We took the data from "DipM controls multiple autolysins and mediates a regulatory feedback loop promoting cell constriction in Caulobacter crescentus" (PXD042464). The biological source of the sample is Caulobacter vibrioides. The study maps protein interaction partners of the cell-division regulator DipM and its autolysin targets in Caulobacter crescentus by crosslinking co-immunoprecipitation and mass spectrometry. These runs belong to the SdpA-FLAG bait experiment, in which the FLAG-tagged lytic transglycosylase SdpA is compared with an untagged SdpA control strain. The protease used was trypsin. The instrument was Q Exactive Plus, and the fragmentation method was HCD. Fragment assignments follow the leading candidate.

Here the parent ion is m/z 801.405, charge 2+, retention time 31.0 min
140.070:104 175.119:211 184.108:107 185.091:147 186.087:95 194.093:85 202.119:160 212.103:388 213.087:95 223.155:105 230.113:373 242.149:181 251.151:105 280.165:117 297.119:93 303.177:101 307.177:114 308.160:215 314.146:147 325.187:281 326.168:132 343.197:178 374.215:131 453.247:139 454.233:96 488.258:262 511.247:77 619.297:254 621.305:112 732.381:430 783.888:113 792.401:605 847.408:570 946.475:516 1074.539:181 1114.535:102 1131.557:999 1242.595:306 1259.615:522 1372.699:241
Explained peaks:
- 1131.557: y10
- 792.401: p-H2O++
- 847.408: y7
- 1259.615: y11
- 946.475: y8
- 732.381: y6
- 212.103: b2-H2O
- 230.113: b2
- 1242.595: y11-NH3
- 325.187: b3-H2O
- 488.258: y4
- 619.297: y5
- 1372.699: y12
- 175.119: y1
- 242.149: int IQ
- 1074.539: y9
- 343.197: b3
- 202.119: a2
- 314.146: int QGQ
- 453.247: b4-H2O
- 326.168: b3-NH3
- 374.215: y3
- 621.305: y11-H2O++
- 303.177: y2
- 454.233: b4-NH3
- 213.087: b2-NH3
- 186.087: int QG
- 511.247: b5-NH3
Call: QTIQGQVDLMNAQR (very strong, 99%)
PTMs: none | Formula: C65H112N22O23S | Calculated monoisotopic mass: 1600.7991 Da | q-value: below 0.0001 | Protein match: Membrane fusion protein (MFP) family protein (rsaE, A0A0H3C6E1) | Species: Caulobacter vibrioides | Neutral mass: 1600.795 Da | Order not shown by the fragments: Q1-T2